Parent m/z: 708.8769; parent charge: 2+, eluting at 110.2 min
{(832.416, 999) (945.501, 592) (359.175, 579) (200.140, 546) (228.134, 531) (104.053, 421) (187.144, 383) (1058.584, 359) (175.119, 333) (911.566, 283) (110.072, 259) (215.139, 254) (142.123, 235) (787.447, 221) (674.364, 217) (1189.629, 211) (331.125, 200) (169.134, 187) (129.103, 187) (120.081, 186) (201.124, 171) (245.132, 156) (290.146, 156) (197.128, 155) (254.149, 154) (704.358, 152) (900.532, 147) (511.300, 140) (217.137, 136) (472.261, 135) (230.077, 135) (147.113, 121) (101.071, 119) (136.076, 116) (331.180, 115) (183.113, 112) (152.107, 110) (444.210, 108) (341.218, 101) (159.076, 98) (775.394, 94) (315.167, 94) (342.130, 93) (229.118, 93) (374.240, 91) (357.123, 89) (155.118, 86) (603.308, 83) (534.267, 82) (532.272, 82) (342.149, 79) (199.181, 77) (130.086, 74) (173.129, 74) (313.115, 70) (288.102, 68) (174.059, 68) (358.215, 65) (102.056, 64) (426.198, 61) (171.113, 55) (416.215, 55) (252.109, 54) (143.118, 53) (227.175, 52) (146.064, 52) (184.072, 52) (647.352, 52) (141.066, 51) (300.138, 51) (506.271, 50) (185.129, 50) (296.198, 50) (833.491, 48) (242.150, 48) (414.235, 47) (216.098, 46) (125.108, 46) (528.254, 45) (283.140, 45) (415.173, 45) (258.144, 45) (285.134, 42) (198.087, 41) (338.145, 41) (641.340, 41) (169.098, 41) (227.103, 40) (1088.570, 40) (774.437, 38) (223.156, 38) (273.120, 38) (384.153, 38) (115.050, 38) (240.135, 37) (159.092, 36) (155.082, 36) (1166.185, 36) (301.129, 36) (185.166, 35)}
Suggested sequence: NLMLLGATAIEDR, confident
Mods: none
Molecular formula: C60H105N17O20S
Theoretical neutral mass: 1415.7442 Da
Matched intensity: 47%
Backbone bonds with an ion: 10 of 12
Source protein: Phospholipid-transporting ATPase (atp8a2, A0A8C4EJH2)
Species: Dicentrarchus labrax
Identified fragments: 175.119 -> y1+, 290.146 -> y2+, 532.272 -> y4+, 603.308 -> y5+, 704.358 -> y6+, 775.394 -> y7+, 832.416 -> y8+, 945.501 -> y9+, 1058.584 -> y10+, 1189.629 -> y11+, 228.134 -> b2+, 359.175 -> b3+, 472.261 -> b4+, 273.120 -> y2-NH3+, 342.149 -> b3-NH3+, 200.140 -> a2+, 331.180 -> a3+, 143.118 -> internal LG-CO, 171.113 -> internal LG, 185.129 -> internal AI, 199.181 -> internal LL-CO, 217.137 -> internal LM-CO, 227.175 -> internal LL, 242.150 -> internal LGA, 245.132 -> internal LM, 358.215 -> internal LML, 102.056 -> imm(E), 104.053 -> imm(M)

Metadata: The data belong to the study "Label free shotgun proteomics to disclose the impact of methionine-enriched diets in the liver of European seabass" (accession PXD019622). Organism: Dicentrarchus labrax. Recorded for this sample: material: liver; time: 85 days of feeding. Digestion enzyme: trypsin. Measurements were performed with Q Exactive as the instrument.